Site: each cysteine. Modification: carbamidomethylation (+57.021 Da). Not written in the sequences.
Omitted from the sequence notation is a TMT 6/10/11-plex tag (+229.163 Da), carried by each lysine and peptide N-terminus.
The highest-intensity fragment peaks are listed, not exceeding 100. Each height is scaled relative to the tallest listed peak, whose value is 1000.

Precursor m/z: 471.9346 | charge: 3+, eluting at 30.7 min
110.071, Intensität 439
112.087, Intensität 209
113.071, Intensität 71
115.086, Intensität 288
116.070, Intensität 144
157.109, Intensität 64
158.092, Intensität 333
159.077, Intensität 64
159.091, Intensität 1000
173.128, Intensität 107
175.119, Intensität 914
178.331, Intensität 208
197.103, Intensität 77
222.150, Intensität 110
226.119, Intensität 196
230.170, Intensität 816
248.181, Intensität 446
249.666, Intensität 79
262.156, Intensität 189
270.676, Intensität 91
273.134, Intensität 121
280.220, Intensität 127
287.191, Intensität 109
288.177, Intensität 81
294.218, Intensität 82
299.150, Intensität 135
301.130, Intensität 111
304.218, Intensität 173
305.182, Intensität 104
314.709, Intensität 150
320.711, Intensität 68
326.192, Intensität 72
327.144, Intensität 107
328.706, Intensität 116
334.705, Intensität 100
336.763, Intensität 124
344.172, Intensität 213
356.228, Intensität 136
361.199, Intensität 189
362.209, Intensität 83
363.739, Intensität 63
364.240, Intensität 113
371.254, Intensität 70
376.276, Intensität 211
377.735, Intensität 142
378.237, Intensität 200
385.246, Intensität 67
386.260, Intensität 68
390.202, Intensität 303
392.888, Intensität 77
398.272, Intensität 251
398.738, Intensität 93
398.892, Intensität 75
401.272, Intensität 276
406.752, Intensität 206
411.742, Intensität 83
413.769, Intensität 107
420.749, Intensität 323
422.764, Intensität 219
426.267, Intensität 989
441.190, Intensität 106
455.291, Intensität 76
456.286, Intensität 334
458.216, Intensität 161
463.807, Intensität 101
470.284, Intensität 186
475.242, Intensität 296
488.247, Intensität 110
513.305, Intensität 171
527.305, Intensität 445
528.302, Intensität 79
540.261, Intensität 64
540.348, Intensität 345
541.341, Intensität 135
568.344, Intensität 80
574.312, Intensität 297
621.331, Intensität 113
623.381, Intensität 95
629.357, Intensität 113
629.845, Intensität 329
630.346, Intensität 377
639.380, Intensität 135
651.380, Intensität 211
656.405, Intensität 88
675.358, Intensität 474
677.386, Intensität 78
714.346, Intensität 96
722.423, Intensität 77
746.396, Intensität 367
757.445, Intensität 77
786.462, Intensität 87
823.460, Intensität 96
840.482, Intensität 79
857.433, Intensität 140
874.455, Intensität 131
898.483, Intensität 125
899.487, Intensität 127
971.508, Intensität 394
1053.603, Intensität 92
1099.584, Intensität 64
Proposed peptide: GRPQATVNWR [0.99]
Modifications: only the fixed ones
Chemical formula: C59[13C]4H101N20[15N]O16
Calculated mass: 1412.7840 Da
Mass error: -1.4 ppm
Backbone bonds with an ion: 9 of 9
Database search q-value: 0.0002
Protein: Titin (TTN, Q8WZ42)
Location: 26347-26356
Measured neutral mass: 1412.782 Da
Stretches of unproven order: none
Ion assignments: immonium W (159.091); b2-NH3 (426.267); y1 (175.119); cleaved tag (230.170); y5 (675.358); b8++ (527.305); y8 (971.508); y6 (746.396); b3 (540.348); y1-NH3 (158.092); b6++ (420.749); y4 (574.312); y3 (475.242); y2-NH3 (344.172); b4-NH3 (651.380); immonium R-NH3 (112.087); PQ internal (226.119); y2 (361.199); b7++ (470.284); y3-NH3 (458.216); y7-NH3 (857.433); y7 (874.455); NW-CO internal (273.134); NW internal (301.130); b2++ (222.150); b1 (287.191); b4++ (334.705); b6-NH3 (823.460); b8 (1053.603); b3++ (270.676); b6-H2O++ (411.742); b6 (840.482); b5-NH3 (722.423); b4-NH3++ (326.192); y1-H2O (157.109)

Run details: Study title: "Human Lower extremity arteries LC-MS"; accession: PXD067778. The sample comes from Homo sapiens. The sample: material: lower extremity artery. Proteolysis: trypsin. Acquisition details: instrument TripleTOF 5600, fragmentation HCD.